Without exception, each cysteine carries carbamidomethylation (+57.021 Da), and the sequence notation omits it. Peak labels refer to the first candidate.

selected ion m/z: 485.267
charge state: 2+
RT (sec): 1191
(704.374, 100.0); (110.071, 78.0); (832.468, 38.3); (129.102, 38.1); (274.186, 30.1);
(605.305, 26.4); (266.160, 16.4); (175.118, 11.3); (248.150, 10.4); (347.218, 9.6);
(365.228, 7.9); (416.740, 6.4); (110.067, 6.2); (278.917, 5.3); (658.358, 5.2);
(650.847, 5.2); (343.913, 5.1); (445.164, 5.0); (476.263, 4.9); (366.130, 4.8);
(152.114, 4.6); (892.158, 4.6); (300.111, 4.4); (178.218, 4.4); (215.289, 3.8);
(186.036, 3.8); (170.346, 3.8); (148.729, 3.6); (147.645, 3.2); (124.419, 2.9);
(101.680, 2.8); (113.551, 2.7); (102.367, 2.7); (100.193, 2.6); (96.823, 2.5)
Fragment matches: {"704.374": "y6", "110.071": "H immonium", "832.468": "y7", "274.186": "y2", "605.305": "y5", "266.160": "b2", "175.118": "y1", "248.150": "b2-H2O", "347.218": "b3-H2O", "365.228": "b3", "416.740": "y7(2+)", "476.263": "precursor-H2O(2+)"}
Shortlist:
* HKVAMEVR (99%)
PTMs: none | Elemental formula: C41H72N14O11S | Explained intensity: 73% | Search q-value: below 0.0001 | Source protein: Aspartate--tRNA ligase (aspS, A5FKJ2) | Residues: 145-152 | Protein's organism: Flavobacterium johnsoniae | Order not shown by the fragments: A4-E6

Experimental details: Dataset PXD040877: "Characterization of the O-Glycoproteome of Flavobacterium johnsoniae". The sample was obtained from Flavobacterium johnsoniae UW101. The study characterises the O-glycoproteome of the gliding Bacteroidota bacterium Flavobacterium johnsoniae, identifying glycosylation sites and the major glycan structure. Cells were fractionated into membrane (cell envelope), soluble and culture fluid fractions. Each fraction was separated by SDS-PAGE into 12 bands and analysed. Recorded for this sample: strain: UW101; extract: SDS-PAGE gel bands, trypsin digest. Proteins were subjected to digestion with trypsin. Mass spectrometer: Orbitrap Fusion Lumos.